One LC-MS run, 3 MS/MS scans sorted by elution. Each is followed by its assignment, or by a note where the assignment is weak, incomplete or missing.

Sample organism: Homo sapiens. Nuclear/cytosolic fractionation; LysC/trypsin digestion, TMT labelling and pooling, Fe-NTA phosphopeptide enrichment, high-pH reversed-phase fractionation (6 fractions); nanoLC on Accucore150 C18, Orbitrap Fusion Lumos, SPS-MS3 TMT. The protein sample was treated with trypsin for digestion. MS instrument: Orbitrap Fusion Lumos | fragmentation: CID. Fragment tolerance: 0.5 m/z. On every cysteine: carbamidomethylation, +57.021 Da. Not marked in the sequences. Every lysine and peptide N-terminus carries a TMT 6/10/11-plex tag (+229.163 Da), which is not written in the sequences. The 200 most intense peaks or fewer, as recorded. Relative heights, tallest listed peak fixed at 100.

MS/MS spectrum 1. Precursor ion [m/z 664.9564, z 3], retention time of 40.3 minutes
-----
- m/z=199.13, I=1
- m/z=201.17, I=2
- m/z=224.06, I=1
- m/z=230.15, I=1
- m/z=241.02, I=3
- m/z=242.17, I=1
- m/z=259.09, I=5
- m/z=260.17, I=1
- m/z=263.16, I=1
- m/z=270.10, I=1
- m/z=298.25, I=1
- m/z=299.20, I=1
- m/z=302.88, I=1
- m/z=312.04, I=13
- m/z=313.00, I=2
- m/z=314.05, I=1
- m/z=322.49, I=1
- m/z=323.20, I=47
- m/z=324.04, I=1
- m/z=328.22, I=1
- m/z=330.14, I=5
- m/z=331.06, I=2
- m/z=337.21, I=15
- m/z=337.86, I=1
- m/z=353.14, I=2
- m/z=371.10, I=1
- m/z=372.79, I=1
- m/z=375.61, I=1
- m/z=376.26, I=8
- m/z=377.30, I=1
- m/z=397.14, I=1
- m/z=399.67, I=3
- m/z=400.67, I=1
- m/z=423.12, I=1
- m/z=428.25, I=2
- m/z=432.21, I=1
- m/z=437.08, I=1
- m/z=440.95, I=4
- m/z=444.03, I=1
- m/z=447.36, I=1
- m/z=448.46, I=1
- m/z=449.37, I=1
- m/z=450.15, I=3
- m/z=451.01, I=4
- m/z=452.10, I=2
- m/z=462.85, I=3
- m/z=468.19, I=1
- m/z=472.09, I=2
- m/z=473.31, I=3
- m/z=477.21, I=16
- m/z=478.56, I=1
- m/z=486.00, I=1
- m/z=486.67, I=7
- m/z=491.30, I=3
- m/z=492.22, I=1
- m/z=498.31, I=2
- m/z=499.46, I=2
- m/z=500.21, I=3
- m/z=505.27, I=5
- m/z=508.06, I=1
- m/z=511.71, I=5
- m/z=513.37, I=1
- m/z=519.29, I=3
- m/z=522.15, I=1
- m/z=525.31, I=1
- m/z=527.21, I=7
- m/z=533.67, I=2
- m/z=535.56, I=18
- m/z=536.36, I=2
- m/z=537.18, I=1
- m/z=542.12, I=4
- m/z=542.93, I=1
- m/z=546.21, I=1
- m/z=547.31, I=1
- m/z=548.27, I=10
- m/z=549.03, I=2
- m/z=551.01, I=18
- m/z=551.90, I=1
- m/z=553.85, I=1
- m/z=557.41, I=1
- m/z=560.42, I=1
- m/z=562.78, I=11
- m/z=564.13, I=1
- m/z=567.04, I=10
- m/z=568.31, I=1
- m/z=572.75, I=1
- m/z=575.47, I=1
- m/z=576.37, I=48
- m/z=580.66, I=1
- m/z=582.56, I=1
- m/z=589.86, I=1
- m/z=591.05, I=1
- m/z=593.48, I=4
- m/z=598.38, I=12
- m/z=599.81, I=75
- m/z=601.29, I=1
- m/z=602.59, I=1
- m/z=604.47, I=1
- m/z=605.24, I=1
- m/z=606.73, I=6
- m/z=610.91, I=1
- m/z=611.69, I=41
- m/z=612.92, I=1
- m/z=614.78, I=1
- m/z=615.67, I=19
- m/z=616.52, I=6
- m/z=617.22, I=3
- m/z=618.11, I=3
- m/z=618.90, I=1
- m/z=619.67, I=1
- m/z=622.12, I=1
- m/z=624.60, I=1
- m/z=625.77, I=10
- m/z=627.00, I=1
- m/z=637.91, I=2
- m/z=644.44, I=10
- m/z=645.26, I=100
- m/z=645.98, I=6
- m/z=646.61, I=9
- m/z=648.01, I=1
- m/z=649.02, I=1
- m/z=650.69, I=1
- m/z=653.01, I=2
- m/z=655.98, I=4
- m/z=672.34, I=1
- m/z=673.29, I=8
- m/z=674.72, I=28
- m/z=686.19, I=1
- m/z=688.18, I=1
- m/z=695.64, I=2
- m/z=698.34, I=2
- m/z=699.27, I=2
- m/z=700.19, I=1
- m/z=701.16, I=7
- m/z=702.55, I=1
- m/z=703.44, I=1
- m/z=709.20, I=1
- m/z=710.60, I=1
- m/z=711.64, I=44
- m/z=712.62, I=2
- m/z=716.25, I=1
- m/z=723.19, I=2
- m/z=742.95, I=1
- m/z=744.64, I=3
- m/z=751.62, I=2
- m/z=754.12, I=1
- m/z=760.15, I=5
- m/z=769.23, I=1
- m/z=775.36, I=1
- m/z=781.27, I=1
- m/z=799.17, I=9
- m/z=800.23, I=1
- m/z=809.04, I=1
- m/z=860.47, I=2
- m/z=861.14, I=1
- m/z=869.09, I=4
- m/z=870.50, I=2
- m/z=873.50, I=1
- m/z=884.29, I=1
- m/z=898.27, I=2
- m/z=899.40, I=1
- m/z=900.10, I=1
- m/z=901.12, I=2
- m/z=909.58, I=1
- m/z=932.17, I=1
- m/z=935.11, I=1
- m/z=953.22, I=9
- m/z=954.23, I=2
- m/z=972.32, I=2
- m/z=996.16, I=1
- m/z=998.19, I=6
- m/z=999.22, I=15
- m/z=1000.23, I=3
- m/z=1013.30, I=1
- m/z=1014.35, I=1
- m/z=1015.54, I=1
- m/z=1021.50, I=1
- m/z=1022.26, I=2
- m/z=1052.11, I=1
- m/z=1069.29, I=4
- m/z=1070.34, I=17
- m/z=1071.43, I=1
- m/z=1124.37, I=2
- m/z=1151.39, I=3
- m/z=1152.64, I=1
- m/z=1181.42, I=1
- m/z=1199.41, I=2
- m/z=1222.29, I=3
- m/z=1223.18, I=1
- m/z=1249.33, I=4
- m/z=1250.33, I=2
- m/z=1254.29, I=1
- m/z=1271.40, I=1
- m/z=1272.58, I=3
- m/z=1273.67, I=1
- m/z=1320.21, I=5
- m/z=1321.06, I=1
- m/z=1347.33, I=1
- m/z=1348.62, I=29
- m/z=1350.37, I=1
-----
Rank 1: S(+79.97)GDETPGS(+79.97)EVPGDK
Confidence: about even
Runners-up: SGDET(+79.97)PGS(+79.97)EVPGDK, about even
The site of the modification is ambiguous.
From protein: Heterogeneous nuclear ribonucleoprotein U-like protein 2 (HNRNPUL2, Q1KMD3)
What each peak is (first sequence):
| m/z | ion |
|---|---|
| 323.20 | y4++ |
| 376.26 | y1 |
| 377.30 | y1 13C |
| 477.21 | b7++ |
| 491.30 | y2 |
| 492.22 | y2 13C |
| 500.21 | y8-H3PO4++ |
| 548.27 | y3 |
| 551.01 | b3-H2O |
| 551.90 | b3-H2O 13C |
| 576.37 | b9-H3PO4++ |
| 599.81 | y10-H3PO4++ |
| 645.26 | y4 |
| 674.72 | b10++ or b11-H3PO4++ |
| 701.16 | b5-H3PO4 |
| 799.17 | b5 |
| 800.23 | b5 13C |
| 953.22 | b7 |
| 954.23 | b7 13C |
| 1022.26 | b8-H3PO4 |
| 1151.39 | b9-H3PO4 |
| 1249.33 | b9 |
| 1348.62 | b10 |

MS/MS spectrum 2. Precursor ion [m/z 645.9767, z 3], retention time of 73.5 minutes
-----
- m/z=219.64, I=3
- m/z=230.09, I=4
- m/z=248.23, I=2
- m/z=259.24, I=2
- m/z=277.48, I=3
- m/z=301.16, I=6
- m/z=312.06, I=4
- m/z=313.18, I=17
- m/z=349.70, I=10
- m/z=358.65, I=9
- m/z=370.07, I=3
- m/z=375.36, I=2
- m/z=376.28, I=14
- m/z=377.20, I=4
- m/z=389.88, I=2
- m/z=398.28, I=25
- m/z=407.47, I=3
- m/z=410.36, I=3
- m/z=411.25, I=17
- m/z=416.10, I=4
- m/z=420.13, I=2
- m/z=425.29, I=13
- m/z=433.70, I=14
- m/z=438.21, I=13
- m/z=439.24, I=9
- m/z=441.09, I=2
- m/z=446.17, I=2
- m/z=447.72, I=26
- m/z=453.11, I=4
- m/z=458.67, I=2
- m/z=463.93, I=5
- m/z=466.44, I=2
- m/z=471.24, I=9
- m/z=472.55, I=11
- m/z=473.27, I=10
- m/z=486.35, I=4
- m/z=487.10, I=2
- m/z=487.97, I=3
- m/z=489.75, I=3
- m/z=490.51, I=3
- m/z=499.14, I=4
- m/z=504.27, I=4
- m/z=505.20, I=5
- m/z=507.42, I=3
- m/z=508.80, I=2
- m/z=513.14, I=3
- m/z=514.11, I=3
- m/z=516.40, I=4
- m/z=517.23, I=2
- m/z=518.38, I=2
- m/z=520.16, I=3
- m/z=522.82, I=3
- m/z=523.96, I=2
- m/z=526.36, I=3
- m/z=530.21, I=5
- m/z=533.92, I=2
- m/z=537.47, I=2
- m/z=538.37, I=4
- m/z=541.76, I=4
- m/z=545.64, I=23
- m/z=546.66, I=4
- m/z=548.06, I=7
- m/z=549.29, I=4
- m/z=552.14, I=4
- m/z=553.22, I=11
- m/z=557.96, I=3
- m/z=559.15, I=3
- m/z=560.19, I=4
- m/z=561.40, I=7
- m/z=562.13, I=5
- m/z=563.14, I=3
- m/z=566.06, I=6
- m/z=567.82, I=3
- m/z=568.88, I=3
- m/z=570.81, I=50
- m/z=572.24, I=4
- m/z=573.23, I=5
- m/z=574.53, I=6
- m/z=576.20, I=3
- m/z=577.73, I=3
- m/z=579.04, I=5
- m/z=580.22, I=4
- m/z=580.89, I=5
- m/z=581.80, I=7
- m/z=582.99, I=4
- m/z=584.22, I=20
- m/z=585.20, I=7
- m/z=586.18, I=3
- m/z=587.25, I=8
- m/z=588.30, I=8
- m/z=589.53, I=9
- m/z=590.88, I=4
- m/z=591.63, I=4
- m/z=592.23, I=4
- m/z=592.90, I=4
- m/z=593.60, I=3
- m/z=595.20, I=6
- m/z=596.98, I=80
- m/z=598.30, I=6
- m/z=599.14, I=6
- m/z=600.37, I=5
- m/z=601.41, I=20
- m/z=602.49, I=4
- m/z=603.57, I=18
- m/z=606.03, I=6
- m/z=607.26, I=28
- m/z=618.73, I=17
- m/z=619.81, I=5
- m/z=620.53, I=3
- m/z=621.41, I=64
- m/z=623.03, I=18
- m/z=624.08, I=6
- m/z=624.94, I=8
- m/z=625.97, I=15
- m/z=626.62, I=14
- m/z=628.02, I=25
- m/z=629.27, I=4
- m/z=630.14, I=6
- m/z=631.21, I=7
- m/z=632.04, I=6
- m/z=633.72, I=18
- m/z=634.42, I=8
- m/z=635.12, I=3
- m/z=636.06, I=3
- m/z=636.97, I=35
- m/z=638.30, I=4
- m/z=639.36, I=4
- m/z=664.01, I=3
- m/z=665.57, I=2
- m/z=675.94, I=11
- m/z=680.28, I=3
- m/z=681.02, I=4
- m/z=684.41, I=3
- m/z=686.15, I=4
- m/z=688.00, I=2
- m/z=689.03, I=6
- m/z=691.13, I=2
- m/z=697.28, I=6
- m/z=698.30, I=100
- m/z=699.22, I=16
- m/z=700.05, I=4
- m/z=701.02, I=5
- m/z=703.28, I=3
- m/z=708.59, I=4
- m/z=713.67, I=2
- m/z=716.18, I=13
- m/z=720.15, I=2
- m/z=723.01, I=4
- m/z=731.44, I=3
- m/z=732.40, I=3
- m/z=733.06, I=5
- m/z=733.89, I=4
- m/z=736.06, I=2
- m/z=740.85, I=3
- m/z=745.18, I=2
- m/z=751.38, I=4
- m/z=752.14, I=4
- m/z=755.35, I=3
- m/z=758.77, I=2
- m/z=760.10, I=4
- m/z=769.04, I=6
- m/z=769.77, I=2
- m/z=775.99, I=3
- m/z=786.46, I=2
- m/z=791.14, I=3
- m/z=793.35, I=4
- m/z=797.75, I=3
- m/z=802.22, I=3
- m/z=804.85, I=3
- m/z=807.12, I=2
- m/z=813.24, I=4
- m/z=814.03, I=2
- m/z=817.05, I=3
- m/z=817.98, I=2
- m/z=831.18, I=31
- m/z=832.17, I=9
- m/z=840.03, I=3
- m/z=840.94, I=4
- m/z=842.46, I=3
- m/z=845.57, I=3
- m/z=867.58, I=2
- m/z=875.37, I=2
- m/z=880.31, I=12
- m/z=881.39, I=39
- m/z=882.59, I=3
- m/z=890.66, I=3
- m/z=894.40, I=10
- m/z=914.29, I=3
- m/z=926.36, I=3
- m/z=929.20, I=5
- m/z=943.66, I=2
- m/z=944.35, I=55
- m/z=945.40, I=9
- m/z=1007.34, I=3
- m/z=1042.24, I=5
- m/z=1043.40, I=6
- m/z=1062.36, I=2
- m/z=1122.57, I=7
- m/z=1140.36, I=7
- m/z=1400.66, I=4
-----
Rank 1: GPSLNPVLDYDHGS(+79.97)R
Confidence: almost certain
Formula: C78[13C]4H128N22[15N]O29P
Explained intensity: 27%
From protein: Matrin-3 (MATR3, P43243)
What each peak is:
| m/z | ion |
|---|---|
| 301.16 | y3-H3PO4 |
| 358.65 | y6-H3PO4++ |
| 438.21 | y4-H3PO4 |
| 447.72 | b7++ |
| 471.24 | b3 |
| 553.22 | y5-H3PO4 |
| 570.81 | y10-H3PO4++ or y9++ |
| 584.22 | b4 |
| 585.20 | b4 13C |
| 628.02 | y11-H3PO4++ |
| 698.30 | b5 |
| 699.22 | b5 13C |
| 716.18 | y6-H3PO4 |
| 881.39 | b14++ |
| 894.40 | b7 |
| 944.35 | y8-H3PO4 |
| 945.40 | y8-H3PO4 13C |
| 1122.57 | b9 |
| 1400.66 | b11 |

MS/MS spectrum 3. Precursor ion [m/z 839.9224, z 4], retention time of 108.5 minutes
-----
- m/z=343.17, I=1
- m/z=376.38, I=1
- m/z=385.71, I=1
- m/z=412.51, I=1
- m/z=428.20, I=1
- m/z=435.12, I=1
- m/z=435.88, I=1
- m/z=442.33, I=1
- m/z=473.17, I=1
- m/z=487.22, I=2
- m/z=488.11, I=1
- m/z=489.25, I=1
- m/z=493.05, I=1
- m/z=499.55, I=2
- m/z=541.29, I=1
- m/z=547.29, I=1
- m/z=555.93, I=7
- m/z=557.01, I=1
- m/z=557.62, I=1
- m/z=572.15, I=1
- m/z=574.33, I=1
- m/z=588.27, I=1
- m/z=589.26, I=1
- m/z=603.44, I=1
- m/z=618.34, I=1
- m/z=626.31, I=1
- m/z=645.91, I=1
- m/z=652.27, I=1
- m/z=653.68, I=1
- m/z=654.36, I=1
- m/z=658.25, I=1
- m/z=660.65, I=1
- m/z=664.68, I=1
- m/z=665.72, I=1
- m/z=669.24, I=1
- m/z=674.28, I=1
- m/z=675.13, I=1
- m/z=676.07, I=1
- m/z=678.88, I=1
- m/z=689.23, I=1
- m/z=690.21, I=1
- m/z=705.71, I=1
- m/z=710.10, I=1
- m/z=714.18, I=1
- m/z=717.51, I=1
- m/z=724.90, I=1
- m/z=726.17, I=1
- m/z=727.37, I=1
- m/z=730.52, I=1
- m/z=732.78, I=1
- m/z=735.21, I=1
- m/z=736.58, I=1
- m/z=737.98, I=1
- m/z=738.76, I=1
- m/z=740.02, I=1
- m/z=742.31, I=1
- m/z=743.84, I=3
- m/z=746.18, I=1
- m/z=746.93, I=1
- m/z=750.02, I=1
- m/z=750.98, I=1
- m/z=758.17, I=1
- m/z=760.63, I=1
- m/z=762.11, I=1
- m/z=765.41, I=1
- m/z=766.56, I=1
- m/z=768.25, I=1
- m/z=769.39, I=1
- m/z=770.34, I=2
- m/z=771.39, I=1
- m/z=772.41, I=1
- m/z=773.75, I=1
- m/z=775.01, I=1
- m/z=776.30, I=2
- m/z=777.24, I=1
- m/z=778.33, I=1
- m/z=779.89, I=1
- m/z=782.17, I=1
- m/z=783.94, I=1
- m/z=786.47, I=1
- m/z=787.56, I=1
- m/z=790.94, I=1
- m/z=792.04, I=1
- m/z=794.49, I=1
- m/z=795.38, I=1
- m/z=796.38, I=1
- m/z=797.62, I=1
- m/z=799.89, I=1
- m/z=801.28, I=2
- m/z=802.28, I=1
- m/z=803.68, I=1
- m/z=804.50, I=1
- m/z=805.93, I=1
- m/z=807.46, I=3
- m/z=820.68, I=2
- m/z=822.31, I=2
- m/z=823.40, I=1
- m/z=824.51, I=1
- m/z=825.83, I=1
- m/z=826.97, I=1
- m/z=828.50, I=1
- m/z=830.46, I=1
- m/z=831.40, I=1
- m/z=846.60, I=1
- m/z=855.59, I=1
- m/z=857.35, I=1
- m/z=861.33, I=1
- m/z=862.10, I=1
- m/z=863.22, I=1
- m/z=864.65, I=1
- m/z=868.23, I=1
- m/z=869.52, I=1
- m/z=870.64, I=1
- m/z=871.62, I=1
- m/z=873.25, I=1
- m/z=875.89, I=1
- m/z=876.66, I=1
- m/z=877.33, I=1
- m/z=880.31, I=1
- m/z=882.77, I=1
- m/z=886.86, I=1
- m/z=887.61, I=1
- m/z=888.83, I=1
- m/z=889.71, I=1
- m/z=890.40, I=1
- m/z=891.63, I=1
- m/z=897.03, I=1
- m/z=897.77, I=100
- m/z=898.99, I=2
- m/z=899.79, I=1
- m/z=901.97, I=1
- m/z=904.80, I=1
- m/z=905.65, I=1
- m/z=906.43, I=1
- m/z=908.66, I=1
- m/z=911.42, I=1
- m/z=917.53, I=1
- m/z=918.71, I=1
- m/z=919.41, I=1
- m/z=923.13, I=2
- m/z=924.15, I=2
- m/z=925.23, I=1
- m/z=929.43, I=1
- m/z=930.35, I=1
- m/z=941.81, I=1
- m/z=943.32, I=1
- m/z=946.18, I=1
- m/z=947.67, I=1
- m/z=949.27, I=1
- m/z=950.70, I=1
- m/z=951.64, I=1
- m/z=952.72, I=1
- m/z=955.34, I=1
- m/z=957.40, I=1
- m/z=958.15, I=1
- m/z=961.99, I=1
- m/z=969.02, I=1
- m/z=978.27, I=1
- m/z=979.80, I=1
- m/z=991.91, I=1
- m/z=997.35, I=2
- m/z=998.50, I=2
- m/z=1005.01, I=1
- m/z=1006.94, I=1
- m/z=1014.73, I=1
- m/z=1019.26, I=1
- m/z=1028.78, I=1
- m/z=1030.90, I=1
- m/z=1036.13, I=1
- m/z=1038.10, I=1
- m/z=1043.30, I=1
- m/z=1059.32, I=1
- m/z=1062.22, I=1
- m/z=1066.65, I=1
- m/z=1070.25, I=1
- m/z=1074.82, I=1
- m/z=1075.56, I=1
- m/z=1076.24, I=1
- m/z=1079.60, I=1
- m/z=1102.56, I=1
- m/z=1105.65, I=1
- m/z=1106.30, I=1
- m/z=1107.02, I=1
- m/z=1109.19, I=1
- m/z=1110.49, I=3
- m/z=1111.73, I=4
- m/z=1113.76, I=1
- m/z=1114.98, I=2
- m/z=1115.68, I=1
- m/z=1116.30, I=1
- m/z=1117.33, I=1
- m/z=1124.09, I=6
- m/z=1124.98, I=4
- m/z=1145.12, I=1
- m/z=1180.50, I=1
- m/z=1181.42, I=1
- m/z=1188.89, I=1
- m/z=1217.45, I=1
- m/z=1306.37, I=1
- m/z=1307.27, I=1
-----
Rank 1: VVLGDGVQLPPGDYSTT(+79.97)PGGTLFSTTPGGTR
Confidence: about even
Runners-up: VVLGDGVQLPPGDYS(+79.97)TTPGGTLFSTTPGGTR, less likely; VVLGDGVQLPPGDYST(+79.97)TPGGTLFSTTPGGTR, less likely; VVLGDGVQLPPGDYSTTPGGT(+79.97)LFSTTPGGTR, less likely
The site of the modification is ambiguous.
What each peak is (first sequence):
| m/z | ion |
|---|---|
| 487.22 | y5 |
| 488.11 | y5 13C |
| 555.93 | b9++ |
| 1114.98 | y22-H2O++ |
| 1124.09 | y22++ |